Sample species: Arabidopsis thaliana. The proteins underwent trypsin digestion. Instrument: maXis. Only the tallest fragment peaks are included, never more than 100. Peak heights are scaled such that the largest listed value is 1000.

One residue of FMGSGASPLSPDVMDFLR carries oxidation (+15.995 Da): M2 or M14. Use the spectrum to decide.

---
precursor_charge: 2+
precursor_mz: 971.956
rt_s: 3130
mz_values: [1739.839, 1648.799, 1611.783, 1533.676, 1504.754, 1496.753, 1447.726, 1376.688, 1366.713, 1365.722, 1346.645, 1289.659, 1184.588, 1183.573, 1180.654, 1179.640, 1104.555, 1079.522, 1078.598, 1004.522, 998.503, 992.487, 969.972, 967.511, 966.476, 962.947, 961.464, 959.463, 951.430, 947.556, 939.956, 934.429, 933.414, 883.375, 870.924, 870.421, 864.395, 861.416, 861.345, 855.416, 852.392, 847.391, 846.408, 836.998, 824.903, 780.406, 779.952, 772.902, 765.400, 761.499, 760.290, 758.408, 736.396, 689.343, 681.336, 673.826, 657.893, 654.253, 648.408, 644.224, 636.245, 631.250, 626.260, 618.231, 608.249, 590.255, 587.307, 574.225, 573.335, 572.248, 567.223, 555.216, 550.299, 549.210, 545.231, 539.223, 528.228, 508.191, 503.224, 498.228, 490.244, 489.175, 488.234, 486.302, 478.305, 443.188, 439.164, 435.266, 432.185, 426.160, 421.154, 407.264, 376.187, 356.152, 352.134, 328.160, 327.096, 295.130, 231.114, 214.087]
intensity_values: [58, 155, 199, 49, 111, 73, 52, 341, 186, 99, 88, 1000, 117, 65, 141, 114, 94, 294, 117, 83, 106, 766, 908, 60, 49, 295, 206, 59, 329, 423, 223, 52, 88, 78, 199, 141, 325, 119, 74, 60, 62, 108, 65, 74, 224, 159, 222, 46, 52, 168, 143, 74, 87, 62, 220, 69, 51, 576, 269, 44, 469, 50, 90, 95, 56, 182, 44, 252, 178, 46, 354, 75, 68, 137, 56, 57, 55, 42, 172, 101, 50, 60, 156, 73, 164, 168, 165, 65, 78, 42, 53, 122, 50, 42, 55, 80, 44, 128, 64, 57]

Localization to M2 is in line with b7 at 654.253, y8 at 992.487 and y11 at 1289.659; localization to M14 is not. It sits on M2: FM[+15.9949]GSGASPLSPDVMDFLR.

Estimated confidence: 0.99
Fragment annotation: 435.266 (y3 +FLR), 550.299 (y4 +D), 681.336 (y5 +M), 780.406 (y6 +V), 992.487 (y8 +PD), 1079.522 (y9 +S), 1289.659 (y11 +PL), 1376.688 (y12 +S), 1447.726 (y13 +A), 1504.754 (y14 +G), 1648.799 (y16 +GS), 824.903 (y16^2+), 352.134 (b3 +FM[+15.9949]G), 439.164 (b4 +S), 567.223 (b6 +GA), 654.253 (b7 +S), 864.395 (b9 +PL), 951.430 (b10 +S), 231.114 (b2-CH4SO), 421.154 (b4-H2O), 432.185 (b5-CH4SO), 503.224 (b6-CH4SO), 549.210 (b6-H2O), 590.255 (b7-CH4SO), 636.245 (b7-H2O), 933.414 (b10-H2O), 626.260 (a7), 939.956 (prec-CH4SO^2+), 962.947 (prec-H2O^2+), 376.187 (DFL internal)